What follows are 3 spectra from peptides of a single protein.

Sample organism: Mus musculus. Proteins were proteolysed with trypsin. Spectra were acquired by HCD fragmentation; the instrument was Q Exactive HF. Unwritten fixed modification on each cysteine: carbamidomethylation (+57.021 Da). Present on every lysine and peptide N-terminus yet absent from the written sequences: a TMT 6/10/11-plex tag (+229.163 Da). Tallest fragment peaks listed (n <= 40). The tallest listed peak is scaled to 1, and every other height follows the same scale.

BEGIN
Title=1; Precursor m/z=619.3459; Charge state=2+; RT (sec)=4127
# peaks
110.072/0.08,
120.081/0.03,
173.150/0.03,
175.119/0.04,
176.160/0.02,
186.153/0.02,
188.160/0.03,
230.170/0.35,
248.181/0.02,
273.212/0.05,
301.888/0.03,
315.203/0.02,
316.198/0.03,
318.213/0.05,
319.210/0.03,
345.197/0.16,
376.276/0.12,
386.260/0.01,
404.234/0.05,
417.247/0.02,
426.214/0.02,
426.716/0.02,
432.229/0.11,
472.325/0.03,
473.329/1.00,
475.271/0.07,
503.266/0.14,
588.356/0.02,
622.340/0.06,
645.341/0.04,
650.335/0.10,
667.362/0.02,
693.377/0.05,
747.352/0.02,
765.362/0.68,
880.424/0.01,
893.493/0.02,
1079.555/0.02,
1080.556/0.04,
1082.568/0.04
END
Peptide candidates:
#1 DSAFDPK - firm, 99%
Peak annotations:
y1: 376.28
y2: 473.33
y3: 588.36
y6: 893.49
b1: 345.20
b2: 432.23
b3: 503.27
b4: 650.34
b5: 765.36
b5-H2O: 747.35
a2: 404.23
a3: 475.27
a4: 622.34
imm F: 120.08
cleaved tag: 230.17

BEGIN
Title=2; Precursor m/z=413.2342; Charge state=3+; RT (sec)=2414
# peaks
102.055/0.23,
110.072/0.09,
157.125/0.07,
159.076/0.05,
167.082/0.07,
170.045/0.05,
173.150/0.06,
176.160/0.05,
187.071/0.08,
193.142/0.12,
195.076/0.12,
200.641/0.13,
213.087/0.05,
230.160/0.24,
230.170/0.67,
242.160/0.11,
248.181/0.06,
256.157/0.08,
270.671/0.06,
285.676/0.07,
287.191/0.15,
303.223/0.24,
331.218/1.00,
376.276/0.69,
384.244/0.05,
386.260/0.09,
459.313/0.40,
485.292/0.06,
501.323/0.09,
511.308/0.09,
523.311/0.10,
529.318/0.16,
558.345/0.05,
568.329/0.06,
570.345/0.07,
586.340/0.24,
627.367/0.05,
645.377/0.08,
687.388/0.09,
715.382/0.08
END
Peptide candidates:
#1 TPTGEM(+15.99)K - firm, 99%
Peak annotations:
y1: 376.28
y2: 523.31
b1: 331.22
b3: 529.32
b4: 586.34
b5: 715.38
y2-CH4SO: 459.31
y4-CH4SO: 645.38
b3-H2O: 511.31
b4-H2O: 568.33
a1: 303.22
a3: 501.32
a4: 558.35
a5: 687.39
int(TG): 159.08
int(GE): 187.07
imm E: 102.06
cleaved tag: 230.17

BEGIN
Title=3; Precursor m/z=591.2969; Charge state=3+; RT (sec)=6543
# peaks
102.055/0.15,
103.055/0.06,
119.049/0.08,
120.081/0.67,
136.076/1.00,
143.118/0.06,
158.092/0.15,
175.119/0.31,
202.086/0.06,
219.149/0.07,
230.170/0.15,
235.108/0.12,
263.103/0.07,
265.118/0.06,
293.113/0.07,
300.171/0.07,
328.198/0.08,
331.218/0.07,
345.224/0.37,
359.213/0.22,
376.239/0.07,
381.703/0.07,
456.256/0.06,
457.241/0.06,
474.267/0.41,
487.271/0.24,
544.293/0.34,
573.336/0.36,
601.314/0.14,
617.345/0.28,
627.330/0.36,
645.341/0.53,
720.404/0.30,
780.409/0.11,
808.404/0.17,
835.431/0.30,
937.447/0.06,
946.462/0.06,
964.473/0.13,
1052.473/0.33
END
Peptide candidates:
#1 EQGTYEDFVEGLR - firm, 99%
Peak annotations:
y1: 175.12
y3: 345.22
y4: 474.27
y5: 573.34
y6: 720.40
y7: 835.43
y8: 964.47
b1: 359.21
b2: 487.27
b3: 544.29
b4: 645.34
b5: 808.40
b6: 937.45
b7: 1052.47
y1-NH3: 158.09
y3-NH3: 328.20
y4-H2O: 456.26
y4-NH3: 457.24
y8-H2O: 946.46
b4-H2O: 627.33
a1: 331.22
a4: 617.35
a5: 780.41
int(DF-CO): 235.11
int(DF): 263.10
int(TY): 265.12
int(YE): 293.11
imm E: 102.06
imm F: 120.08
imm Y: 136.08
cleaved tag: 230.17

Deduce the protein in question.
Myosin light chain 4 (Myl4, P09541).

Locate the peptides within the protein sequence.
DSAFDPK (32-38), TPTGEMK (62-68), EQGTYEDFVEGLR (124-136).

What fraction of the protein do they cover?
The peptides cover 27 of the 193 residues, i.e. 14%.